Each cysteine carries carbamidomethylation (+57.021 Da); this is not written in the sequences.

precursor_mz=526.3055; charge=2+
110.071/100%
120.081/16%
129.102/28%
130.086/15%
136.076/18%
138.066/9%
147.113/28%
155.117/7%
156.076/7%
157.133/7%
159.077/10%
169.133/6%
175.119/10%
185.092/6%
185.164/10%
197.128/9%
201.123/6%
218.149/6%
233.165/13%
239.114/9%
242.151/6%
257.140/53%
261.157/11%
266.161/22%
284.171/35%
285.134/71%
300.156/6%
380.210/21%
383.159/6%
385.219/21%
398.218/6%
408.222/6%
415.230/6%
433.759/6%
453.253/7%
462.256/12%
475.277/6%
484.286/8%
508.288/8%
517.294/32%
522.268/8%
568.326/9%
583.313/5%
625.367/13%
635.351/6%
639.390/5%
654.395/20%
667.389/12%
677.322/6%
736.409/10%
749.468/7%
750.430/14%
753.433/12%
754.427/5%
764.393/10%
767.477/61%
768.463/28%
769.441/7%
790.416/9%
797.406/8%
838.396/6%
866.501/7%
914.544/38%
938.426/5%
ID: HFLGLVTHK
Assignment confidence: 0.99
Elemental formula: C50H78N14O11; Theoretical neutral mass: 1050.5974 Da; Intensity explained: 65%
Peak annotations: [(110.07, "imm. H"), (120.08, "imm. F"), (129.10, "y(1)-H2O"), (130.09, "y(1)-NH3"), (147.11, "y(1)"), (201.12, "int(VT)"), (233.17, "int(FL-CO)"), (239.11, "int(TH)"), (257.14, "a(2)"), (261.16, "int(FL)"), (266.16, "y(2)-H2O"), (284.17, "y(2)"), (285.13, "b(2)"), (380.21, "b(3)-H2O"), (385.22, "y(3)"), (398.22, "b(3)"), (453.25, "b(8)++"), (484.29, "y(4)"), (568.33, "b(5)"), (654.40, "y(6)"), (667.39, "b(6)"), (749.47, "y(7)-H2O"), (750.43, "b(7)-H2O"), (767.48, "y(7)"), (914.54, "y(8)")]

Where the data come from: Recorded for this sample: run type: standard. Note that fragmentation was by HCD. Source: synthetic peptides.